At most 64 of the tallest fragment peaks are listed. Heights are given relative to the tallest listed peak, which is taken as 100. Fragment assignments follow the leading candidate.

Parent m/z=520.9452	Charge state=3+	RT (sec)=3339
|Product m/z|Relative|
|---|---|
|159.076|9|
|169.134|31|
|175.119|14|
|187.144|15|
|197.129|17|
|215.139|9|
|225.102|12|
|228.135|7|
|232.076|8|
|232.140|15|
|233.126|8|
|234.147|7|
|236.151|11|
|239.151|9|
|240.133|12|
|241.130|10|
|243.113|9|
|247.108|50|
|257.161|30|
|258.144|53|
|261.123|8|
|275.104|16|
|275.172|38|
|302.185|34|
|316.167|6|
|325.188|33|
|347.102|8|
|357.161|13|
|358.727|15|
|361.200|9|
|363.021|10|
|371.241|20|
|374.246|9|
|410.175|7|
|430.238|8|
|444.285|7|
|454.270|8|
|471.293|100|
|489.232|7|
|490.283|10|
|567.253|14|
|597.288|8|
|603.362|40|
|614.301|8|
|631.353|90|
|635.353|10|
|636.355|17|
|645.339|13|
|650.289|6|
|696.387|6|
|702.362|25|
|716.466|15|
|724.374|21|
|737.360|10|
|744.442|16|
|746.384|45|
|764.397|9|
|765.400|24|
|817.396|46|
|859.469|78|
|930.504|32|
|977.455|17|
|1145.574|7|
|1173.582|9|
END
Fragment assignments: 275.172 is y2 | 471.293 is y4 | 236.151 is y4²⁺ | 316.167 is y5²⁺ | 702.362 is y6 | 817.396 is y7 | 724.374 is y12²⁺ | 215.139 is b2 | 371.241 is b3 | 631.353 is b5 | 744.442 is b6 | 859.469 is b7 | 430.238 is b7²⁺ | 930.504 is b8 | 257.161 is y2-H2O | 258.144 is y2-NH3 | 454.270 is y4-NH3 | 614.301 is y5-NH3 | 197.129 is b2-H2O | 187.144 is a2 | 603.362 is a5 | 228.135 is internal-VQ | 232.076 is internal-AC(cam) | 261.123 is internal-PY | 325.188 is internal-PVQ | 347.102 is internal-DAC(cam) | 357.161 is internal-C(cam)PV | 489.232 is internal-PYLD
Likeliest peptide: ITRPYLDAC(cam)PVQK, probability 0.99
Order not fixed by the main ion series: P4-Y5, P10-V11, Q12-K13

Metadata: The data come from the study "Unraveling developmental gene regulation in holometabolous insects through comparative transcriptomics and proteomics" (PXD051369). Sample from Bombyx mori. Peptides were produced with trypsin as the protease. How were the spectra acquired? On Orbitrap Exploris 480, using HCD.